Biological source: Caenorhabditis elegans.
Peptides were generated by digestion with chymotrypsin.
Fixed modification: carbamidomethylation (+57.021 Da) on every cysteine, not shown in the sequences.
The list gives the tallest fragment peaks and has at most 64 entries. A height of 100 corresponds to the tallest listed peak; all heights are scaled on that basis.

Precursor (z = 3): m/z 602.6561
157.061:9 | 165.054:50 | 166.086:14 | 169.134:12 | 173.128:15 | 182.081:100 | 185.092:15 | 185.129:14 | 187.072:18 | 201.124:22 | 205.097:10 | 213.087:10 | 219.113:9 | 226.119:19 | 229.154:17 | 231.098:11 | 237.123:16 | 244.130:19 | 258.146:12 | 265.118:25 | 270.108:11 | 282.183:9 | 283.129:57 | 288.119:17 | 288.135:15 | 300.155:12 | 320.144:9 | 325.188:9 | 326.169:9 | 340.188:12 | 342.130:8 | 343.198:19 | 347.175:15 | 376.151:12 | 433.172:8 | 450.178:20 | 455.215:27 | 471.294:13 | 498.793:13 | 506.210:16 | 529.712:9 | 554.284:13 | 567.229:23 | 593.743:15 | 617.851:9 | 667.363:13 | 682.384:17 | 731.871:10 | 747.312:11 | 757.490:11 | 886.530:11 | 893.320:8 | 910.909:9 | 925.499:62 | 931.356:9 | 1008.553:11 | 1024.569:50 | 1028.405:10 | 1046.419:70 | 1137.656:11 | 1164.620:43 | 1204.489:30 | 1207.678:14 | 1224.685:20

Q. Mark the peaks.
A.
* 182.081 = y1+ +Y
* 283.129 = y2+ +T
* 244.130 = b2+ +DK
* 343.198 = b3+ +V
* 471.294 = b4+ +K
* 925.499 = b8+
* 1024.569 = b9+ +V
* 1137.656 = b10+ +I
* 1224.685 = b11+ +S
* 265.118 = y2-H2O+
* 226.119 = b2-H2O+
* 325.188 = b3-H2O+
* 326.169 = b3-NH3+
* 258.146 = int. SIG
* 270.108 = int. GET-H2O
* 288.119 = int. GET
* 300.155 = int. IGE
* 340.188 = int. PEI
* 455.215 = int. PEID
* 554.284 = int. PEIDV
* 667.363 = int. PEIDVI

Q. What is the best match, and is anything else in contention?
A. DKVKPEIDVISIGETY (confident, 99%)

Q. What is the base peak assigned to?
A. m/z 182.081 is y1+: the last residue (Y), charge 1+.

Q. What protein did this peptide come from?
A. Delta(24)-sterol reductase (CELE_Y7A5A.1, Q9XVZ2), residues 517 to 532.